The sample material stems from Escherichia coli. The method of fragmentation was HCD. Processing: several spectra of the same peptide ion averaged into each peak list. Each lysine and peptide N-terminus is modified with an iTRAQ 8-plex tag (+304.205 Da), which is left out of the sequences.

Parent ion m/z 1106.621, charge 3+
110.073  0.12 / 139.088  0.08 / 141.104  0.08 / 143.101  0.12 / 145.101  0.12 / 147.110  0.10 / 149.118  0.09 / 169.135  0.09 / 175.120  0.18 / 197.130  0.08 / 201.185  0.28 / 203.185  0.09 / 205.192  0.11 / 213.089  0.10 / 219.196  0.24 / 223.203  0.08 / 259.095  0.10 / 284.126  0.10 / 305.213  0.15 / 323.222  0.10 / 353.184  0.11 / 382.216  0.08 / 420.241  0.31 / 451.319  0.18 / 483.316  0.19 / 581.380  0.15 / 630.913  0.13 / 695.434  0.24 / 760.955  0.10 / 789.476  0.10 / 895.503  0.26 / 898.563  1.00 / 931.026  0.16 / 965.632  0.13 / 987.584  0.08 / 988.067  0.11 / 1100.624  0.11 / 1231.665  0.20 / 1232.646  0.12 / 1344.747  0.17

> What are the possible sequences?
1) DLKPVVEMGPDALIMSDPGLIMLVR (confidence 99%)

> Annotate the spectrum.
int. PV-CO 169.135
y1 175.120
int. PV 197.130
int. PD 213.089
int. PDA 284.126
tag ion 305.213
b1 420.241
b3^2 483.316
b5^2 581.380
b6^2 630.913
b7^2 695.434
b8^2 760.955
b9^2 789.476
b11^2 895.503
y8 898.563
b12^2 931.026
b3 965.632
b13^2 987.584
y10 1100.624
y11 1231.665
y12 1344.747

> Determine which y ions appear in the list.
y1, y8, y10, y11 and y12.

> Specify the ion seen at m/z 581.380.
Ion: b5^2. m/z: 581.380. Corresponds to the first 5 residues (DLKPV), charge 2+.

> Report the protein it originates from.
tRNA hydroxylation protein P (trhP, P76403), residues 81 to 105.

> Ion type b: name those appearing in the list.
b1, b3, b5, b6, b7, b8, b9, b11, b12 and b13.